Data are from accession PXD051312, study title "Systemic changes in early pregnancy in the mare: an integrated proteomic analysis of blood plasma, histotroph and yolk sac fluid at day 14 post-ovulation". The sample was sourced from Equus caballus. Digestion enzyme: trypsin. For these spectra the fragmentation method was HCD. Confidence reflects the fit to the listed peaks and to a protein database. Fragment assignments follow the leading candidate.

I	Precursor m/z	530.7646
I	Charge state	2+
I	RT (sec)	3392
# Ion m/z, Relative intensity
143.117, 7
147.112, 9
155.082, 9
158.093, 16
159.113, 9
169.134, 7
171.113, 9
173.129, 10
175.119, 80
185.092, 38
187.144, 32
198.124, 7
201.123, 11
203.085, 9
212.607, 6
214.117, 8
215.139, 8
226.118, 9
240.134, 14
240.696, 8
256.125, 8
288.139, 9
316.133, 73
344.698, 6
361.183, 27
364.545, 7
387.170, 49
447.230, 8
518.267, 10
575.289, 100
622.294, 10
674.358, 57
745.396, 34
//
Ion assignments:
m/z 143.117: internal AV-CO
m/z 158.093: y1-NH3
m/z 171.113: internal AV
m/z 175.119: y1
m/z 185.092: b2
m/z 203.085: internal AM
m/z 288.139: a3
m/z 316.133: b3
m/z 387.170: b4
m/z 447.230: y5
m/z 518.267: y6
m/z 575.289: y7
m/z 674.358: y8
m/z 745.396: y9
Peptide: (ac)-AAMAVGAAGGSR (very high, 99%)
Chemical formula: C42H73N15O15S; Calculated monoisotopic mass: 1059.5131 Da; Precursor mass error: +1.4 ppm; Matched intensity: 71%; Bonds covered: 7 of 11; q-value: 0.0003; Protein: Protein arginine N-methyltransferase 5 (PRMT5, A0A9L0R0C4); Organism: Equus caballus; Observed mass: 1059.515 Da